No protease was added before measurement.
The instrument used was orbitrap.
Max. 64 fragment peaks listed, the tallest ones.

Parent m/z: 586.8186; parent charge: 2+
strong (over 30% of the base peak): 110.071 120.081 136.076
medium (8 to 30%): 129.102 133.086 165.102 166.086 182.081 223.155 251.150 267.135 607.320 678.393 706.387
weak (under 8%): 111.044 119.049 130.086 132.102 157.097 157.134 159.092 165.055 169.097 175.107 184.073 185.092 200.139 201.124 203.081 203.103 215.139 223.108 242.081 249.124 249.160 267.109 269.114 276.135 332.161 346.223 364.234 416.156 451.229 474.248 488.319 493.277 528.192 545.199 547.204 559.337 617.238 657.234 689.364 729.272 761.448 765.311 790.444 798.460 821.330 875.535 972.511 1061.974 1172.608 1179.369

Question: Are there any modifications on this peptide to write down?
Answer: Modifications to report: none.

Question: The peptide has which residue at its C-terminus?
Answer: F, phenylalanine.

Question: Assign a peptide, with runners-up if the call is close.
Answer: {"HLIENVVTTF": "99%"}

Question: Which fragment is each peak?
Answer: H immonium = 110.07, F immonium = 120.08, y1 = 166.09, int TT-CO = 175.11, int TT-H2O = 185.09, int VT = 201.12, int TT = 203.10, a2 = 223.16, y2-H2O = 249.12, b2 = 251.15, y2 = 267.14, b3-H2O = 346.22, b3 = 364.23, b4 = 493.28, b5 = 607.32, a6 = 678.39, b6-NH3 = 689.36, b6 = 706.39

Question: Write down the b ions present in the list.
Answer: b2, b3, b4, b5 and b6.